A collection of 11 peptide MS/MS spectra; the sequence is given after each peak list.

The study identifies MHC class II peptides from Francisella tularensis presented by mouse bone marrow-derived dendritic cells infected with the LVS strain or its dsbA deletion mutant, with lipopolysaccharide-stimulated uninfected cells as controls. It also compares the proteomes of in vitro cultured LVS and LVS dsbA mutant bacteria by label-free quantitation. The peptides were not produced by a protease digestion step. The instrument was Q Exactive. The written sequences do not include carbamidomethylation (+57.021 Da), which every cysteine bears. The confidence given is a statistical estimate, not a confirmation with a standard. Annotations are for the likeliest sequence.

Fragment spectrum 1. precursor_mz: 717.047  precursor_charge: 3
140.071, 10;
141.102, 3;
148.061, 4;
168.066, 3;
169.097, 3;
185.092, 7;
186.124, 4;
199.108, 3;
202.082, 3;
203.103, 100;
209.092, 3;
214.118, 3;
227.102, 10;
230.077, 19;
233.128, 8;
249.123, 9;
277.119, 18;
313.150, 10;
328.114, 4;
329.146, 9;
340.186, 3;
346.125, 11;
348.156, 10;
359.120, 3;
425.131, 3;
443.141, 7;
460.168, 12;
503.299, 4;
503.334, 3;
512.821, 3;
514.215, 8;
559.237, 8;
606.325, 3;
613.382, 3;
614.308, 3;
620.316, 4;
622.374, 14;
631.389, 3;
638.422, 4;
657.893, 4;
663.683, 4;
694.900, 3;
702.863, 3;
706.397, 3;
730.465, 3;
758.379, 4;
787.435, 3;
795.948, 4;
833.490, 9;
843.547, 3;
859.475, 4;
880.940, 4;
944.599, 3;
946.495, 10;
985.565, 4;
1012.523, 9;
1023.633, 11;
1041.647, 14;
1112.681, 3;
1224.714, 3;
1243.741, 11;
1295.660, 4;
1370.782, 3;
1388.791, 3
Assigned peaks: 203.10 (y2) | 606.33 (y5) | 833.49 (y7) | 1243.74 (y11) | 622.37 (y11++) | 657.89 (y12++) | 795.95 (y14++) | 346.13 (b3) | 460.17 (b4) | 559.24 (b5) | 185.09 (y2-H2O) | 313.15 (y3-H2O) | 787.44 (y14-NH3++) | 328.11 (b3-H2O) | 443.14 (b4-NH3) | 141.10 (internal AP-CO) | 169.10 (internal AP) | 186.12 (internal NV-CO) | 199.11 (internal PT) | 202.08 (internal DN-CO) | 214.12 (internal NV) | 230.08 (internal DN) | 249.12 (internal FE-CO) | 277.12 (internal FE) | 329.15 (internal DNV) | 348.16 (internal FEA) | 359.12 (internal EDN) | 503.30 (internal VFKQ) | 503.33 (internal KVFK) | 638.42 (internal PTLVKV)
Ranked matches:
#1 TEDNVFEAPTLVKVFKQPS (confidence 0.90)
Molecular formula: C98H153N23O31
Taxon: Mus musculus
Precursor neutral mass: 2148.119 Da

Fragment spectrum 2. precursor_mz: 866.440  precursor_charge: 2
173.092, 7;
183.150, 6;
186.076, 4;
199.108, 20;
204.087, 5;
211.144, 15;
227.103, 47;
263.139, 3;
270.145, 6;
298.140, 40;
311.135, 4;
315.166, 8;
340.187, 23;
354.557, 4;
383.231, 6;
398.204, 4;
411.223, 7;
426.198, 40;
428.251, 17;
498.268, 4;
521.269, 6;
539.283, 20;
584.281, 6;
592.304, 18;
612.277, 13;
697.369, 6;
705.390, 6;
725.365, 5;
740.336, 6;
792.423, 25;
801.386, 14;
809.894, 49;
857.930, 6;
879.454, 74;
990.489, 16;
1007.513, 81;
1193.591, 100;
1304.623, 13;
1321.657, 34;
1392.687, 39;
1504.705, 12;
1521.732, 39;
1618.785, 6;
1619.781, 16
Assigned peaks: 521.27 (y5) | 592.30 (y6) | 705.39 (y7) | 792.42 (y8) | 879.45 (y9) | 1007.51 (y10) | 1193.59 (y11) | 1321.66 (y12) | 1392.69 (y13) | 1521.73 (y14) | 1618.79 (y15) | 809.89 (y15++) | 211.14 (b2) | 340.19 (b3) | 411.22 (b4) | 539.28 (b5) | 725.37 (b6) | 990.49 (y10-NH3) | 1304.62 (y12-NH3) | 1504.71 (y14-NH3) | 801.39 (y15-NH3++) | 183.15 (a2) | 383.23 (a4) | 697.37 (a6) | 857.93 (precursor-NH3++) | 199.11 (internal PE-CO) | 227.10 (internal PE) | 298.14 (internal PEA) | 426.20 (internal PEAQ) | 612.28 (internal PEAQW) | 740.34 (internal PEAQWQ)
Ranked matches:
#1 IPEAQWQSSLARTSSA (confidence 0.99)
Molecular formula: C74H118N22O26
Taxon: Mus musculus
Precursor neutral mass: 1730.865 Da

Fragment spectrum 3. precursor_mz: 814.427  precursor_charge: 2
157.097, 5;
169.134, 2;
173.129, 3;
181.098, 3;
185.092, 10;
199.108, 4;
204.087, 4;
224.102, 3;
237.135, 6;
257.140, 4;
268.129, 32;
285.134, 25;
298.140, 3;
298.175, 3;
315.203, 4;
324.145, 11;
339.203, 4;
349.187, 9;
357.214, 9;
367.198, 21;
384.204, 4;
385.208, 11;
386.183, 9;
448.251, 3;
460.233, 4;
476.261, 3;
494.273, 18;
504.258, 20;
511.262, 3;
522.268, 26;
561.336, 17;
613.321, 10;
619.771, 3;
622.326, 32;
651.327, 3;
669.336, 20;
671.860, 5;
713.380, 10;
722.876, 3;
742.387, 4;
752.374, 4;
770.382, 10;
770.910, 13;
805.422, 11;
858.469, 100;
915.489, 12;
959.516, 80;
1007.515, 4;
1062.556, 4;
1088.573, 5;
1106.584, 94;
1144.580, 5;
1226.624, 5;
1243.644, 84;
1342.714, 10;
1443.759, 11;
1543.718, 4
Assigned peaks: 448.25 (y4) | 561.34 (y5) | 858.47 (y8) | 959.52 (y9) | 1106.58 (y10) | 1243.64 (y11) | 622.33 (y11++) | 1342.71 (y12) | 671.86 (y12++) | 1443.76 (y13) | 770.91 (y14++) | 185.09 (b2) | 385.21 (b4) | 522.27 (b5) | 669.34 (b6) | 770.38 (b7) | 1088.57 (y10-H2O) | 1226.62 (y11-NH3) | 613.32 (y11-H2O++) | 713.38 (y13-H2O++) | 268.13 (b3-H2O) | 367.20 (b4-H2O) | 504.26 (b5-H2O) | 651.33 (b6-H2O) | 752.37 (b7-H2O) | 157.10 (a2) | 357.21 (a4) | 494.27 (a5) | 742.39 (a7) | 805.42 (precursor-H2O++) | 181.10 (internal PT-H2O) | 199.11 (internal PT) | 237.14 (internal VH) | 257.14 (internal HF-CO) | 285.13 (internal HF) | 298.14 (internal PAE) | 298.18 (internal PTV) | 384.20 (internal VHF) | 386.18 (internal HFT)
Ranked matches:
#1 SPTVHFTPAEISRSV (confidence 0.99)
Molecular formula: C72H114N20O23
Taxon: Mus musculus
Precursor neutral mass: 1626.839 Da

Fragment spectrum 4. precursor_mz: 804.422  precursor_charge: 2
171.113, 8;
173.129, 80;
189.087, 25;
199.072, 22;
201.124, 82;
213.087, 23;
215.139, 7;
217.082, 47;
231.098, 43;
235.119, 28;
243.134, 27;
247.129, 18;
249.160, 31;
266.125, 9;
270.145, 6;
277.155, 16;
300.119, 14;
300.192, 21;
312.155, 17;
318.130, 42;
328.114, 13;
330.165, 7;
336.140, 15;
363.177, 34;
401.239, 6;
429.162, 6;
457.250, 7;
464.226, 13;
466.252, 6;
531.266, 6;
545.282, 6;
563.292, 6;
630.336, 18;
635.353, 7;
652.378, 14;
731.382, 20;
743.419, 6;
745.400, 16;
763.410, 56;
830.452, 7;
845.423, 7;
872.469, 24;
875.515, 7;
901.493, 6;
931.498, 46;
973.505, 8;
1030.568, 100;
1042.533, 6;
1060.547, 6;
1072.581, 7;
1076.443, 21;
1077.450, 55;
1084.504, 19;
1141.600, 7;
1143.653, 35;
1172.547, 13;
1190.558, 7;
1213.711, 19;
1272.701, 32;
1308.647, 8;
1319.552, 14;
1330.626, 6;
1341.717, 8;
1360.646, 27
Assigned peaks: 336.14 (y3) | 845.42 (y8) | 1308.65 (y12) | 201.12 (b2) | 300.19 (b3) | 401.24 (b4) | 635.35 (b6) | 763.41 (b7) | 931.50 (b9) | 466.25 (b9++) | 1030.57 (b10) | 1143.65 (b11) | 1272.70 (b12) | 231.10 (y2-H2O) | 318.13 (y3-H2O) | 1190.56 (y11-NH3) | 745.40 (b7-H2O) | 457.25 (b9-H2O++) | 1341.72 (b13-H2O) | 173.13 (a2) | 171.11 (internal AV) | 189.09 (internal ES-CO) | 199.07 (internal ES-H2O) | 215.14 (internal LE-CO) | 217.08 (internal ES) | 235.12 (internal PH) | 243.13 (internal LE) | 266.13 (internal HQ) | 312.16 (internal LES-H2O) | 330.17 (internal LES) | 363.18 (internal PHQ) | 464.23 (internal TPHQ) | 531.27 (internal PHQPA) | 630.34 (internal PHQPAV)
Ranked matches:
#1 SLVTPHQPAVLESET (confidence 0.99)
Molecular formula: C70H114N18O25
Taxon: Mus musculus
Precursor neutral mass: 1606.829 Da

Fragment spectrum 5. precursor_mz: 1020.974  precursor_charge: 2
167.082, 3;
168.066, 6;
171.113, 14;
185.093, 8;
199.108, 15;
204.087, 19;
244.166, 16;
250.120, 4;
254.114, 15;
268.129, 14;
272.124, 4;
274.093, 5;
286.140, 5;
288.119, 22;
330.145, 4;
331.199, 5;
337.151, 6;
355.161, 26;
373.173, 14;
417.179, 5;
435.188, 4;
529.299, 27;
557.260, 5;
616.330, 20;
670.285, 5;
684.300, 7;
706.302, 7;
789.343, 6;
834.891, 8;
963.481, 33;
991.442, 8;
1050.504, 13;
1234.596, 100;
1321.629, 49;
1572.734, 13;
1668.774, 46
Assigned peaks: 244.17 (y2) | 331.20 (y3) | 529.30 (y5) | 616.33 (y6) | 963.48 (y9) | 1050.50 (y10) | 1234.60 (y12) | 1321.63 (y13) | 1668.77 (y16) | 834.89 (y16++) | 199.11 (b2) | 286.14 (b3) | 373.17 (b4) | 557.26 (b6) | 991.44 (b10) | 268.13 (b3-H2O) | 355.16 (b4-H2O) | 789.34 (b8-H2O) | 171.11 (a2) | 167.08 (internal PS-H2O) | 185.09 (internal PS) | 254.11 (internal PSS-H2O) | 272.12 (internal PSS) | 435.19 (internal SPSY)
Ranked matches:
#1 TPSSPSYSPSSPSYSPTSPK (confidence 0.99)
Molecular formula: C89H133N21O34
Taxon: Mus musculus
Precursor neutral mass: 2039.933 Da

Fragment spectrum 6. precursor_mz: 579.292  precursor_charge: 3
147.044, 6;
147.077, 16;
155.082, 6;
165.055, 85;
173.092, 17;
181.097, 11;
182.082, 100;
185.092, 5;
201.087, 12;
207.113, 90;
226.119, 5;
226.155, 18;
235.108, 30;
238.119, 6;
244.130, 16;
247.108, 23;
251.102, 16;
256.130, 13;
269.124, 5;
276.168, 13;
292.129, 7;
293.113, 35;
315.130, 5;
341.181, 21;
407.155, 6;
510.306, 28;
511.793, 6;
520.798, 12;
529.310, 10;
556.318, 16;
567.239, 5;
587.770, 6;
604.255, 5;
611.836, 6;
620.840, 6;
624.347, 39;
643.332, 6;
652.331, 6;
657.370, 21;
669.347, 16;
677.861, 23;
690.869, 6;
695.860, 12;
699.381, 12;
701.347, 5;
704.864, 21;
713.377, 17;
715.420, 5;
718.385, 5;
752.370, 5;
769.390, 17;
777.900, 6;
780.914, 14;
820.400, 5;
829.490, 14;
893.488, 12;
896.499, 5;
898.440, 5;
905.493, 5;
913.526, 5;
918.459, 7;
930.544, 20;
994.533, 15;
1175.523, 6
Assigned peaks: 182.08 (y1) | 226.16 (b2) | 510.31 (b5) | 657.37 (b6) | 520.80 (b10++) | 556.32 (b11++) | 620.84 (b12++) | 677.86 (b13++) | 713.38 (b14++) | 777.90 (b15++) | 293.11 (y2-H2O) | 511.79 (b10-H2O++) | 611.84 (b12-H2O++) | 669.35 (b13-NH3++) | 704.86 (b14-NH3++) | 769.39 (b15-NH3++) | 238.12 (internal GPT-H2O) | 256.13 (internal GPT) | 269.12 (internal PNG) | 315.13 (internal AEN)
Ranked matches:
#1 KPNGIFKGPTAENAEY (confidence 0.99)
Molecular formula: C78H118N20O25
Taxon: Mus musculus
Precursor neutral mass: 1734.854 Da

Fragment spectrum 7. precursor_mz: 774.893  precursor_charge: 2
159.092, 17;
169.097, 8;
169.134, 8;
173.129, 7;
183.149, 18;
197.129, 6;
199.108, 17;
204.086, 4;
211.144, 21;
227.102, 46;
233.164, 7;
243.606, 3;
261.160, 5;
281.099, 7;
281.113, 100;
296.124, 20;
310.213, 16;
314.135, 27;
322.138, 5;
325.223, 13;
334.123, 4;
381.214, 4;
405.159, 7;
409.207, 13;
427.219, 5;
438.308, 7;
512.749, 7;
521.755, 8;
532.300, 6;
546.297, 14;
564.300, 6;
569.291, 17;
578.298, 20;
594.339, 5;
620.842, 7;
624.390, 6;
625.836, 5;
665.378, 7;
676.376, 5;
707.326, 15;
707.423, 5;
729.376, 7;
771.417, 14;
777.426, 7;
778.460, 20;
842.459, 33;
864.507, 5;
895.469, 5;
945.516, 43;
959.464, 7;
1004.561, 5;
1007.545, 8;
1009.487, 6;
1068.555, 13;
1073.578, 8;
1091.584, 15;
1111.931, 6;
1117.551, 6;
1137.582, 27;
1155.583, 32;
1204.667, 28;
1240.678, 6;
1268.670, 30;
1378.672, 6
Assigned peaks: 281.11 (y2) | 707.33 (y6) | 211.14 (b2) | 310.21 (b3) | 438.31 (b4) | 624.39 (b5) | 771.42 (b6) | 842.46 (b7) | 1068.56 (b9) | 1155.58 (b10) | 578.30 (b10++) | 1268.67 (b11) | 707.42 (b6-CH4SO) | 778.46 (b7-CH4SO) | 1004.56 (b9-CH4SO) | 1091.58 (b10-CH4SO) | 1137.58 (b10-H2O) | 569.29 (b10-H2O++) | 1204.67 (b11-CH4SO) | 625.84 (b11-H2O++) | 183.15 (a2) | 1240.68 (a11) | 169.10 (internal AP) | 169.13 (internal PV-CO) | 197.13 (internal PV) | 199.11 (internal PE-CO) | 227.10 (internal PE) | 233.16 (internal IF-CO) | 261.16 (internal IF) | 296.12 (internal PES-H2O) | 314.14 (internal PES) | 325.22 (internal PVK) | 334.12 (internal WM[Oxidation]) | 405.16 (internal WM[Oxidation]A) | 427.22 (internal PESI) | 729.38 (internal PVKWM[Oxidation]A) | 159.09 (Imm-W)
Ranked matches:
#1 LPVKWM[Oxidation]APESIFD (confidence 0.99)
Molecular formula: C73H109N15O20S
Precursor neutral mass: 1547.771 Da

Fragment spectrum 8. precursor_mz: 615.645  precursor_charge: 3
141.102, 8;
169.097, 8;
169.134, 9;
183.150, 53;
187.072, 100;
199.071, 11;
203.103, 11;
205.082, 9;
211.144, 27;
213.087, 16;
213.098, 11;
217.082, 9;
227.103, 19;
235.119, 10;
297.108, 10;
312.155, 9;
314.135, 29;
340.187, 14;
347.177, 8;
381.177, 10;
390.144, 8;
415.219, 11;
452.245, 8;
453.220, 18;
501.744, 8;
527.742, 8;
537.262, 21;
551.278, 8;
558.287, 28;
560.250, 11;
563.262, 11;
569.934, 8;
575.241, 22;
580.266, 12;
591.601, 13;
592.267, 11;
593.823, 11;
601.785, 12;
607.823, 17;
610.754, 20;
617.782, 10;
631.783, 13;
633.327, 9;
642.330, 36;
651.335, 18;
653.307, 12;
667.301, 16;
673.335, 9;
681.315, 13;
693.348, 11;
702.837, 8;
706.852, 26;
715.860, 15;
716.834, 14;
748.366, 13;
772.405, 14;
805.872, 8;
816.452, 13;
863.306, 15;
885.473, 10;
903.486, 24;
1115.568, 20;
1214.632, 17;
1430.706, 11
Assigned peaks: 205.08 (y2) | 415.22 (y4) | 211.14 (b2) | 816.45 (b7) | 903.49 (b8) | 452.25 (b8++) | 1115.57 (b10) | 558.29 (b10++) | 1214.63 (b11) | 607.82 (b11++) | 651.34 (b12++) | 1430.71 (b13) | 715.86 (b13++) | 187.07 (y2-H2O) | 885.47 (b8-H2O) | 642.33 (b12-H2O++) | 706.85 (b13-H2O++) | 183.15 (a2) | 199.07 (internal SE-H2O) | 213.09 (internal PD) | 217.08 (internal SE) | 227.10 (internal EP) | 235.12 (internal PH) | 312.16 (internal PDV) | 314.14 (internal SEP) | 340.19 (internal EPI)
Ranked matches:
#1 LPHFLHASPDVSEPIEG (confidence 0.99)
Molecular formula: C84H125N21O26
Taxon: Mus musculus
Precursor neutral mass: 1843.913 Da

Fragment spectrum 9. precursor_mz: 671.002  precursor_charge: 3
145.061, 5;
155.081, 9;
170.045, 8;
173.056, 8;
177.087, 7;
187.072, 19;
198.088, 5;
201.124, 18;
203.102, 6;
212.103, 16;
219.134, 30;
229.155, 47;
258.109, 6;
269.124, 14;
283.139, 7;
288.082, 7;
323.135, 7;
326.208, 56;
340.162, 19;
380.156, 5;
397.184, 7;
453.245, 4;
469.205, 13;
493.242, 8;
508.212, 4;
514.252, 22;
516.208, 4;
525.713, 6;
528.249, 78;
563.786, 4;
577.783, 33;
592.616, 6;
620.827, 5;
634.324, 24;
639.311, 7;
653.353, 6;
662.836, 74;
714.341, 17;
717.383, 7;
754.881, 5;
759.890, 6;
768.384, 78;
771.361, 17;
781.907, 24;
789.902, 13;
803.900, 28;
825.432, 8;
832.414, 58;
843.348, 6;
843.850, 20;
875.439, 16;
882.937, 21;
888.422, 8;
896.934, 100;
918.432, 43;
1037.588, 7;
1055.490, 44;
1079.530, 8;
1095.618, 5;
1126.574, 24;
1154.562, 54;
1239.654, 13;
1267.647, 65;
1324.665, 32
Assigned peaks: 219.13 (y2) | 516.21 (b4) | 714.34 (b6) | 771.36 (b7) | 918.43 (b8) | 1055.49 (b9) | 528.25 (b9++) | 1154.56 (b10) | 577.78 (b10++) | 1267.65 (b11) | 634.32 (b11++) | 1324.67 (b12) | 662.84 (b12++) | 768.38 (b14++) | 803.90 (b15++) | 832.41 (b16++) | 896.93 (b17++) | 201.12 (y2-H2O) | 888.42 (b17-NH3++) | 1239.65 (a11) | 155.08 (internal GP) | 187.07 (internal GE) | 212.10 (internal PN) | 258.11 (internal AGE) | 269.12 (internal GPN) | 283.14 (internal PNA) | 340.16 (internal GPNA) | 469.21 (internal PNAGE)
Ranked matches:
#1 DDERVVGFHVLGPNAGEVT (confidence 0.99)
Molecular formula: C87H135N25O30
Taxon: Mus musculus
Precursor neutral mass: 2009.984 Da

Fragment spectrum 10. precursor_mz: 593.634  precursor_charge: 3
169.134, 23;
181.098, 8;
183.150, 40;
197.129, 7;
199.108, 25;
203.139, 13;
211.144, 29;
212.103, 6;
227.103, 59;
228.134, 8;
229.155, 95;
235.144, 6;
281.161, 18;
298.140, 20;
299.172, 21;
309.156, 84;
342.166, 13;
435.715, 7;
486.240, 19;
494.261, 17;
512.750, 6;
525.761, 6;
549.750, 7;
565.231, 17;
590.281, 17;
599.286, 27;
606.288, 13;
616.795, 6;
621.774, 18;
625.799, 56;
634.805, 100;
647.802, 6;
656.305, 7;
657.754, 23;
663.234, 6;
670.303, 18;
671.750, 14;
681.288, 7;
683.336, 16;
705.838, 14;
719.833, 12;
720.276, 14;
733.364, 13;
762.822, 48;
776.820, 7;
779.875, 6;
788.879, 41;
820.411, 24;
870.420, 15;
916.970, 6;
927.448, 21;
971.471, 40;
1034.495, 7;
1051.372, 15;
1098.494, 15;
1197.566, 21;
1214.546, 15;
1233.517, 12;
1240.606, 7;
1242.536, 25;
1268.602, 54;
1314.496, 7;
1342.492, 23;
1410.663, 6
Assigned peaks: 203.14 (y2) | 733.36 (b6) | 870.42 (b7) | 435.72 (b7++) | 971.47 (b8) | 486.24 (b8++) | 1197.57 (b10) | 599.29 (b10++) | 1268.60 (b11) | 634.81 (b11++) | 683.34 (b12++) | 788.88 (b14++) | 299.17 (y3-H2O) | 494.26 (y5-NH3) | 525.76 (b9-H2O++) | 590.28 (b10-H2O++) | 625.80 (b11-H2O++) | 779.88 (b14-H2O++) | 1240.61 (a11) | 298.14 (internal PEA) | 309.16 (internal PPN) | 606.29 (internal PEAPPN)
Ranked matches:
#1 EQRATFHTPEAPPNLA (confidence 0.90)
Molecular formula: C78H119N23O25
Precursor neutral mass: 1777.880 Da

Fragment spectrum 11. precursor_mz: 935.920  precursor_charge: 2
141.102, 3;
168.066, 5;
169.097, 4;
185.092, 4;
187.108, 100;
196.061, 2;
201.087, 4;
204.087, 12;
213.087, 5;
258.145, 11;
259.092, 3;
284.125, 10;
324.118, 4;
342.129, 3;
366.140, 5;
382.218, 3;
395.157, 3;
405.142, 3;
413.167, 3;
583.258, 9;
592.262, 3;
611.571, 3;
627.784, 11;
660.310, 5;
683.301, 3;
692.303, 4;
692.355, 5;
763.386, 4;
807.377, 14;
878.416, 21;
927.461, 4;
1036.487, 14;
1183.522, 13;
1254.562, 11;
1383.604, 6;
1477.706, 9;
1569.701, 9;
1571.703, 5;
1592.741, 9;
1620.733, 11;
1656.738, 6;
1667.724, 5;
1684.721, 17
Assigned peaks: 187.11 (y2) | 258.15 (y3) | 213.09 (b2) | 284.13 (b3) | 660.31 (b6) | 807.38 (b7) | 878.42 (b8) | 1036.49 (b10) | 1183.52 (b11) | 592.26 (b11++) | 1254.56 (b12) | 627.78 (b12++) | 1383.60 (b13) | 692.30 (b13++) | 1684.72 (b16) | 169.10 (y2-H2O) | 1569.70 (y15-H2O) | 583.26 (b11-H2O++) | 683.30 (b13-H2O++) | 1620.73 (b16-CH4SO) | 185.09 (a2) | 1656.74 (a16) | 201.09 (internal AE) | 259.09 (internal EE) | 382.22 (internal PAGR) | 692.36 (internal PAGRYF)
Ranked matches:
#1 DPAGRYFAGTM[Oxidation]AEETAPA (confidence 0.99)
Molecular formula: C80H119N21O29S
Taxon: Mus musculus
Precursor neutral mass: 1869.825 Da